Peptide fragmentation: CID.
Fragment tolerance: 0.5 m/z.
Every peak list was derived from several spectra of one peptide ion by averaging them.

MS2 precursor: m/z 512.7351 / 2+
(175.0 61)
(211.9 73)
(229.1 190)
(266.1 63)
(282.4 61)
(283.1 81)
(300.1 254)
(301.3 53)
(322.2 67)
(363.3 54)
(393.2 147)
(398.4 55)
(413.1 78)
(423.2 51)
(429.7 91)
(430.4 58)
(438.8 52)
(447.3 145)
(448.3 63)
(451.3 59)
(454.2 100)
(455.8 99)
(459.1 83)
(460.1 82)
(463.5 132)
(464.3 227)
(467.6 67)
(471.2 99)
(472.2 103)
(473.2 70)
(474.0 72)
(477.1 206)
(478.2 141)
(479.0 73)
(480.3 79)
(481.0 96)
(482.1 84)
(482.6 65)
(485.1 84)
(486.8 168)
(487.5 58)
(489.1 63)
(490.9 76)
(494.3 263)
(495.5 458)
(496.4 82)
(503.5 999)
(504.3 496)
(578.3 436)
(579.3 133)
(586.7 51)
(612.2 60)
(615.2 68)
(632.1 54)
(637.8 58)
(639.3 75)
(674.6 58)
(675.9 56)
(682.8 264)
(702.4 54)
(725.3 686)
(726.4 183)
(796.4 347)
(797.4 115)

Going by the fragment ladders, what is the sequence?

Precursor m/z = 512.7351, charge = 2+, neutral mass = 1023.456 Da.

Series: y; read from: C-terminus; start: water plus a proton (19.018):
y1 175.0: +156.0 = R
y2 322.2: +147.2 = possibly F, or M(+15.99)
y3 393.2: +71.0 = A
y4 464.3: +71.1 = A
y5 578.3: +114.0 = N
y6 725.3: +147.0 = F
y7 796.4: +71.1 = A
Mass difference, last y ion to MH+: 228.1 = a gap that fits D + L/I, or E + V, or M + P, or N + N (order open)

Take a proton (1.007) as the start and read the b series from the N-terminus:
b2 229.1: +228.1 = a gap that fits D + L/I, or E + V, or M + P, or N + N (order open)
b3 300.1: +71.0 = A
b4 447.3: +147.2 = F

What the steps support is [228.1 Da]AFNAA[147.2 Da]R; they leave the rest open.

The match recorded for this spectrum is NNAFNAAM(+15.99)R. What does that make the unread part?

NN accounts for the 228.1 gap (calc. 228.086).
M(+15.99) accounts for the 147.2 gap (calc. 147.035).
The peptide's calculated mass is 1023.456 Da.

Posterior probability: 99%
Fragment assignments: 175.0 = y1; 322.2 = y2; 393.2 = y3; 464.3 = y4; 578.3 = y5; 725.3 = y6; 363.3 = y6++; 796.4 = y7; 455.8 = y8++; 229.1 = b2; 300.1 = b3; 447.3 = b4; 283.1 = b3-NH3; 615.2 = b6-NH3; 503.5 = precursor-H2O++; 579.3 = y5 isotope; 726.4 = y6 isotope; 797.4 = y7 isotope